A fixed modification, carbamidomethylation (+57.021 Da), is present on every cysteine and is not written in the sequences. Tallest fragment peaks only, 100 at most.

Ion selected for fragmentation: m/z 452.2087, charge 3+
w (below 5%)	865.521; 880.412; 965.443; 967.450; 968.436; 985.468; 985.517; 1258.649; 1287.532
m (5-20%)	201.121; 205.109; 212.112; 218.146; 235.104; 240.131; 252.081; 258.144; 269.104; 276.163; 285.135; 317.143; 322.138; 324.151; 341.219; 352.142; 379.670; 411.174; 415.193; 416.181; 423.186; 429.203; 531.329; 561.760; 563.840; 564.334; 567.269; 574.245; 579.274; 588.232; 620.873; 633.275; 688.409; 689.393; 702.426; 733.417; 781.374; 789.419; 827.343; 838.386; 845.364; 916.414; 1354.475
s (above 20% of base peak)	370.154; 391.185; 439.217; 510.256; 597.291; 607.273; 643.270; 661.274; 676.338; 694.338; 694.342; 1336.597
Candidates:
* TMHFGSPSAYEK: 0.99
Modifications: none
Molecular formula: C60H87N15O19S
Monoisotopic mass: 1353.6023 Da
Backbone bonds with an ion: 8 of 11
Marked peaks:
* 258.144 = y2-H2O
* 285.135 = int(HF)
* 322.138 = b6-H2O(2+)
* 352.142 = b3-H2O
* 370.154 = b3
* 379.670 = b7(2+)
* 391.185 = y7(2+)
* 423.186 = b8(2+)
* 439.217 = y3
* 510.256 = y4
* 561.760 = y10(2+)
* 574.245 = b5
* 579.274 = y5-H2O
* 597.291 = y5
* 643.270 = b6-H2O
* 661.274 = b6
* 676.338 = y6-H2O
* 694.342 = y6
* 781.374 = y7
* 827.343 = b8-H2O
* 838.386 = y8
* 845.364 = b8
* 916.414 = b9
* 967.450 = y9-H2O
* 968.436 = y9-NH3
* 985.468 = y9

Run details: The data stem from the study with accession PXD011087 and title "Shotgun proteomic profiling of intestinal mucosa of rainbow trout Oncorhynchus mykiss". The specimen is from Oncorhynchus mykiss. Conditions of this sample: material: posterior intestinal mucosa; treatment: Yersinia ruckeri biotype 2 (A7959-11) bath exposure; time: 3 days post exposure; extract: FASP tryptic digest. Proteolytic enzyme: trypsin. Acquisition instrument: TripleTOF 5600.